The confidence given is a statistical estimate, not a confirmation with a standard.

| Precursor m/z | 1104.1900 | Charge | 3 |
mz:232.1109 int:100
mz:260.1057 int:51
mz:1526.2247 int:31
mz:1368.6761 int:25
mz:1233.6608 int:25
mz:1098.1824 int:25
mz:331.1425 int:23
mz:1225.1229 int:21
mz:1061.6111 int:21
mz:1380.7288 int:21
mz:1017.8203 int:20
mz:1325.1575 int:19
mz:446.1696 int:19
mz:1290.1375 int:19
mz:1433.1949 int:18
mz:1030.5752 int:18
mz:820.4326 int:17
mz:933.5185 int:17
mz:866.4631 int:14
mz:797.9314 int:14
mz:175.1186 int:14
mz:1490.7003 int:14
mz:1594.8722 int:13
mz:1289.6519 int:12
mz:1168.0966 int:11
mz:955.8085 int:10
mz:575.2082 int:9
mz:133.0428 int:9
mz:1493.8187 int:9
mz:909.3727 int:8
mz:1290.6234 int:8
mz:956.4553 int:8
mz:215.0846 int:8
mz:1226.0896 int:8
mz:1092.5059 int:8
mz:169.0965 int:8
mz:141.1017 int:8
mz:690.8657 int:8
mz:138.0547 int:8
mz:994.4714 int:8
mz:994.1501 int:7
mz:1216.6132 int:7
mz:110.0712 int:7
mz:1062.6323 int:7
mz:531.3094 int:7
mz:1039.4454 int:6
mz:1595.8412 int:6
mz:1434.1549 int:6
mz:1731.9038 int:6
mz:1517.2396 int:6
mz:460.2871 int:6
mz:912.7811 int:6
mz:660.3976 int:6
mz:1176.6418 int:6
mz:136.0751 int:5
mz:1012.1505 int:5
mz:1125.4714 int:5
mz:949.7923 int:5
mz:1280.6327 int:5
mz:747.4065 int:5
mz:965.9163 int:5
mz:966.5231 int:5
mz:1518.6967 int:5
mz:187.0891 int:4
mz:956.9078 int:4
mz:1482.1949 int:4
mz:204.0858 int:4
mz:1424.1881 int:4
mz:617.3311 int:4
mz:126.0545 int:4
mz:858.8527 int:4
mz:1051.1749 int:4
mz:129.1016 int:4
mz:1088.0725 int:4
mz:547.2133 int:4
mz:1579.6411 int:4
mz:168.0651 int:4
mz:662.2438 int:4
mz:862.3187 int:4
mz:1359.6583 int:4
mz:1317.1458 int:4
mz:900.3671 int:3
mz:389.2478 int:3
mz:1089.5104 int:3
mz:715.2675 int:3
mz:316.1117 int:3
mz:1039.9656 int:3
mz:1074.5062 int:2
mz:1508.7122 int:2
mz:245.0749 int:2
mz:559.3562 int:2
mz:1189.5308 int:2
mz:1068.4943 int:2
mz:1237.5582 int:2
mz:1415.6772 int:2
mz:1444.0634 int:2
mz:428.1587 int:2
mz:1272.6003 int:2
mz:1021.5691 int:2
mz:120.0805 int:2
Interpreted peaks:
175.1186: y1 +R
389.2478: y3 +TL
460.2871: y4 +A
559.3562: y5 +V
660.3976: y6 +T
820.4326: y7 +C[Carbamidomethyl]
933.5185: y8 +L
1061.6111: y9 +K
531.3094: y9++
1176.6418: y10 +D
1233.6608: y11 +G
617.3311: y11++
1380.7288: y12 +F
690.8657: y12++
1493.8187: y13 +L
747.4065: y13++
1594.8722: y14 +T
797.9314: y14++
1731.9038: y15 +H
866.4631: y15++
966.5231: y17++ +SL
1030.5752: y18++ +K
1088.0725: y19++ +D
1168.0966: y20++ +C[Carbamidomethyl]
1225.1229: y21++ +N
1289.6519: y22++ +E
1325.1575: y23++ +A
1368.6761: y24++ +S
1433.1949: y25++ +E
1490.7003: y26++ +D
1526.2247: y27++ +A
1017.8203: y27+++
260.1057: b2 +C[Carbamidomethyl]V
331.1425: b3 +A
446.1696: b4 +D
575.2082: b5 +E
662.2438: b6 +S
862.3187: b8 +AE
1579.6411: b14
858.8527: b15++ +H
909.3727: b16++ +T
965.9163: b17++ +L
1039.4454: b18++ +F
1125.4714: b20++ +GD
1189.5308: b21++ +K
1021.5691: y18-H2O++
1280.6327: y22-H2O++
1359.6583: y24-H2O++
1424.1881: y25-H2O++
1482.1949: y26-NH3++
1517.2396: y27-H2O++
428.1587: b4-H2O
715.2675: b7-H2O
900.3671: b16-H2O++
956.9078: b17-H2O++
1237.5582: b22-NH3++
133.0428: a1
232.1109: a2
547.2133: a5
1098.1824: parent-H2O+++
245.0749: int(DE)
316.1117: int(ADE)
110.0712: immonium H
120.0805: immonium F
Likeliest peptide: C[Carbamidomethyl]VADESAENC[Carbamidomethyl]DKSLHTLFGDKLC[Carbamidomethyl]TVATLR, 99%
Mods: carbamidomethylation on C1, carbamidomethylation on C10 and carbamidomethylation on C23 | Monoisotopic mass: 3309.5428 Da | Error: +1.6 ppm | Matched intensity: 78% | Bond coverage: 25 of 28 | Stretches of unproven order: C1-V2, S13-L14, T27-L28

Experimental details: Sample source (organism): Homo sapiens. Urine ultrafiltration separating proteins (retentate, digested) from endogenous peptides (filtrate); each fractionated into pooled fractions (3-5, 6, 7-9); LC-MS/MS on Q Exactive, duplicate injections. Recorded for this sample: material: urine; clinical group: healthy; extract: protein fraction (ultrafiltration retentate, digested); fraction: fraction 7-9; method: LC-MS/MS, Q Exactive. Fragmentation | HCD.